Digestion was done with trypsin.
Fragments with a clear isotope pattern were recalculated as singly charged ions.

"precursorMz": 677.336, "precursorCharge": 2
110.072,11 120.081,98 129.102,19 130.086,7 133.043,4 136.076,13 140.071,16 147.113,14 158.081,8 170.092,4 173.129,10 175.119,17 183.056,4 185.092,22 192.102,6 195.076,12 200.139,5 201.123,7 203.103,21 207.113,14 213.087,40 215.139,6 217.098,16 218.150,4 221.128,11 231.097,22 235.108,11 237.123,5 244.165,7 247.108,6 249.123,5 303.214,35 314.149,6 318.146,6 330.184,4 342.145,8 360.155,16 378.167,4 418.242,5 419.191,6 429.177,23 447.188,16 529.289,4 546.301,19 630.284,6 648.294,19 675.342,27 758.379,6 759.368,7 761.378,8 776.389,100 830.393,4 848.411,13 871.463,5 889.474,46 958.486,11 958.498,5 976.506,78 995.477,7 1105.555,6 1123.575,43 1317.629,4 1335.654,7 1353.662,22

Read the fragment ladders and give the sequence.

The 2+ precursor ion, m/z 677.336, has neutral mass 1352.657 Da.

y series, C-terminal end first, starting from the mass of water plus a proton (19.018):
y1 147.113: +128.095 = K
y2 303.214: +156.101 = R
y3 418.242: +115.028 = D
y4 546.301: +128.059 = Q
y5 675.342: +129.041 = E
y6 776.389: +101.047 = T
y7 889.474: +113.085 = L/I
y8 976.506: +87.032 = S
y9 1123.575: +147.069 = F
MH+ - last y ion: 230.09 = possibly E + T, or M + V

b series, N-terminal residue first, counted from a proton (1.007):
b2 231.097: +230.090 = possibly E + T, or M + V
b3 378.167: +147.070 = F

That gives <gap 230.090>FSLTEQDRK; these steps do not settle the rest. Any L could be I.

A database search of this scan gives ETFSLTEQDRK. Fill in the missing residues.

The gap of 230.090 is ET, calculated 230.090.
Calculated mass 1352.657 Da; observed 1352.657 Da.

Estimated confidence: 0.99
Peak assignments: 147.113 [y1]; 303.214 [y2]; 418.242 [y3]; 546.301 [y4]; 675.342 [y5]; 776.389 [y6]; 889.474 [y7]; 976.506 [y8]; 1123.575 [y9]; 231.097 [b2]; 378.167 [b3]; 129.102 [y1-18]; 130.086 [y1-17]; 758.379 [y6-18]; 759.368 [y6-17]; 871.463 [y7-18]; 958.498 [y8-18]; 1105.555 [y9-18]; 213.087 [b2-18]; 360.155 [b3-18]; 447.188 [b4-18]; 203.103 [a2]; 1353.662 [prec]; 173.129 [int. SL-28]; 201.123 [int. SL]; 207.113 [int. FS-28]; 215.139 [int. LT]; 217.098 [int. FS-18]; 221.128 [int. TF-28]; 235.108 [int. FS]; 249.123 [int. TF]; 120.081 [F immonium]